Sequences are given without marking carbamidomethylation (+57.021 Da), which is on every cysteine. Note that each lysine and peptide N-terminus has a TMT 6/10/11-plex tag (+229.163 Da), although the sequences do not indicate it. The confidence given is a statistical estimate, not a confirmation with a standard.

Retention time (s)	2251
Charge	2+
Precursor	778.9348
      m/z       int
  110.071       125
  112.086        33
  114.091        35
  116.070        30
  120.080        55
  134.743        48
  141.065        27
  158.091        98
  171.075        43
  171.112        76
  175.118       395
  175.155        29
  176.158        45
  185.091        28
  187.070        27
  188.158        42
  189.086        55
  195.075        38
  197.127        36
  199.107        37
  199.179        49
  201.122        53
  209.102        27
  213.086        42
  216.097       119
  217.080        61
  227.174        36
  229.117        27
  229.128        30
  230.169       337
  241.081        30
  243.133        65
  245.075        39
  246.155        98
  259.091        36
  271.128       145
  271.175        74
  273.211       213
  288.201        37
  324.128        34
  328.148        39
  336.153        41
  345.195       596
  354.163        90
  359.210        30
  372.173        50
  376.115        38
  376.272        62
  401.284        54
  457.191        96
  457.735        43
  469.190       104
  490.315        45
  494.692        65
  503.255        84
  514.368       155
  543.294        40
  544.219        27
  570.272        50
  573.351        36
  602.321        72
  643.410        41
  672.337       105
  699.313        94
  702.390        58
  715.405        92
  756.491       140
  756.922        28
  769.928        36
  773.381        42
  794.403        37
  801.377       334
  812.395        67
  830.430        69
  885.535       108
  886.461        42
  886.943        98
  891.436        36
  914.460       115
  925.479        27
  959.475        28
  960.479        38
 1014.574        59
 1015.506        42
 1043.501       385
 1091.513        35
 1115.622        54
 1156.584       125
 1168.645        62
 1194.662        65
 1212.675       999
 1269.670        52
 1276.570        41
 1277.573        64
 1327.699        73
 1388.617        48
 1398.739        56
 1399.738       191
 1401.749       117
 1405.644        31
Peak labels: y1 +R 175.118, y2 +L 288.201, y3 +L 401.284, y4 +I 514.368, y5 +E 643.410, y6 +I 756.491, y7 +E 885.535, y8 +E 1014.574, y9 +T 1115.622, y10 +P 1212.675, b1 +D 345.195, b3 +PT 543.294, b4 +E 672.337, b5 +E 801.377, b6 +I 914.460, b7 +E 1043.501, b8 +I 1156.584, b9 +L 1269.670, y1-NH3 158.091, y2-NH3 271.175, y10-H2O 1194.662, a5 773.381, a6 886.461, a7 1015.506, parent-H2O 2+ 769.928, int PT-CO 171.112, int PT 199.107, int IL-CO 199.179, int IL 227.174, int EE-H2O 241.081, int EI 243.133, int EE 259.091, int PTE 328.148, int EEI-H2O 354.163, int EEI 372.173, int PTEE 457.191, int PTEEI 570.272, int PTEEIE 699.313, immonium R-NH3 112.086, intact tag 230.169
Leading candidate: DPTEEIEILLR (near certain, 99%)
Elemental formula: C66[13C]4H118N15[15N]O23
Monoisotopic mass: 1555.8660 Da
Order not fixed by the main ion series: none

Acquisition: Protein cleavage by trypsin. MS/MS fragmentation: HCD.